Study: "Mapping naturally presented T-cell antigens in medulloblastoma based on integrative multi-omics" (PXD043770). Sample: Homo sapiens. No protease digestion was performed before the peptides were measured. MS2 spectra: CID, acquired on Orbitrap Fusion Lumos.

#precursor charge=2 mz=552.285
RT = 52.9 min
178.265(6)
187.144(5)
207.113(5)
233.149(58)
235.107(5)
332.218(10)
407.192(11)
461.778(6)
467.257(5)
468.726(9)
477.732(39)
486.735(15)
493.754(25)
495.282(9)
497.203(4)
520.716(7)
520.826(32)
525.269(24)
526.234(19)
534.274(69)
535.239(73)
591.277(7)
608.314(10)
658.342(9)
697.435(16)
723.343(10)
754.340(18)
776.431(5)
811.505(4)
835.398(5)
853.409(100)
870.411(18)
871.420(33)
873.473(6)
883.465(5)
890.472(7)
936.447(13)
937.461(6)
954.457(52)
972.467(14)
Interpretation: ETSKYYVTI - confident
Mods: none | Formula: C51H78N10O17 | Theoretical neutral mass: 1102.5546 Da | Share of listed intensity explained: 48% | Bond coverage: 6 of 8 | Order taken from the database: E1-T2, S3-K4
Interpreted peaks:
853.409 b7-H2O
233.149 y2
954.457 b8-H2O
477.732 b8-H2O 2+
871.420 b7
754.340 b6-H2O
486.735 b8 2+
972.467 b8
332.218 y3
658.342 y5
495.282 y4
591.277 b5-H2O
873.473 y7